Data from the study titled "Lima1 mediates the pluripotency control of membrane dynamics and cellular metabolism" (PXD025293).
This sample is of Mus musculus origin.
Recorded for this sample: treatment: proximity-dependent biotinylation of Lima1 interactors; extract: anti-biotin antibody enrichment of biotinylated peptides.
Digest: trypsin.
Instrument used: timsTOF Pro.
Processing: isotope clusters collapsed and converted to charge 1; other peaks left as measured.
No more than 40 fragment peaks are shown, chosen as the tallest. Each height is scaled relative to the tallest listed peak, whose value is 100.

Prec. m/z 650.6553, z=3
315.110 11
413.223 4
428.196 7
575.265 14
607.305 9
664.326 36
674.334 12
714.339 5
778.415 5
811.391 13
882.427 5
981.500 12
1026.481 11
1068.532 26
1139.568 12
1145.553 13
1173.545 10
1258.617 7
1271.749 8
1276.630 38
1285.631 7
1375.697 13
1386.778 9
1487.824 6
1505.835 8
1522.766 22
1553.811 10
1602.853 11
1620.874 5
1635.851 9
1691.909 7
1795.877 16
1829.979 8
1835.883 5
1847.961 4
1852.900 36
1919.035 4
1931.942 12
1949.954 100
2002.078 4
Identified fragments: prec = 1949.95 | y(12) = 1276.63 | y(17) = 1852.90 | y(6) = 664.33 | y(10) = 1068.53 | y(14) = 1522.77 | y(16) = 1795.88 | b(5) = 575.27 | y(13) = 1375.70 | b(7) = 811.39 | a(11) = 1145.55 | b(6) = 674.33 | y(9) = 981.50 | y(11) = 1139.57 | b(3) = 315.11 | b(10) = 1026.48 | b(11) = 1173.55 | y(15) = 1635.85 | y(5) = 607.31 | y(12)-H2O = 1258.62 | b(4) = 428.20 | y(17)-NH3 = 1835.88 | b(8) = 882.43 | y(3) = 413.22
Interpretation: PGC[Carbamidomethyl]IFVHASGFIGGHHTR
Assignment confidence: confident
Other possibilities: nothing close
Modifications: carbamidomethylation on C3 | Precursor error: -1.9 ppm | Species: Mus musculus | Neutral mass: 1948.944 Da | Residues whose order the peaks leave open: G14-H15, H16-R18